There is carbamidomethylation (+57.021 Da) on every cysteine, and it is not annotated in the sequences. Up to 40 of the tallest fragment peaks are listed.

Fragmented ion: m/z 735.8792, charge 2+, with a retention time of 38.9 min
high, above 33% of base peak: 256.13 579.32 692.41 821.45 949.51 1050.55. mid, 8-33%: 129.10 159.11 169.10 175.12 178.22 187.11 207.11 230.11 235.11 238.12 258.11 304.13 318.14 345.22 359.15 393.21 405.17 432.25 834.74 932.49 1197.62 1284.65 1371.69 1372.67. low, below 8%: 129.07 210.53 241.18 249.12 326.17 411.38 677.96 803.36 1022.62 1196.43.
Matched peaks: y1 (175.12), y3 (345.22), y4 (432.25), y5 (579.32), y6 (692.41), y7 (821.45), y8 (949.51), y9 (1050.55), y10 (1197.62), y11 (1284.65), y12 (1371.69), b2 (187.11), y8-NH3 (932.49), b2-H2O (169.10), b3-H2O (256.13), a2 (159.11), SF-CO internal (207.11), TQ internal (230.11), SF internal (235.11), FT internal (249.12), QE internal (258.11), TQE internal (359.15)
Candidate sequences:
* VSSFTQEIFSGIR, probability 99%
Modified residues: none
Elemental formula: C66H103N17O21
Precursor mass error: -5.2 ppm
Matched intensity: 80%
Species: Flavobacterium johnsoniae
Observed mass: 1469.744 Da
Residues the ladder does not order: G11-I12

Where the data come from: The sample is from Flavobacterium johnsoniae UW101. The sample: strain: UW101; material: soluble fraction; extract: SDS-PAGE gel bands, trypsin digest. Proteins were subjected to digestion with trypsin. These spectra were measured on Orbitrap Fusion Lumos.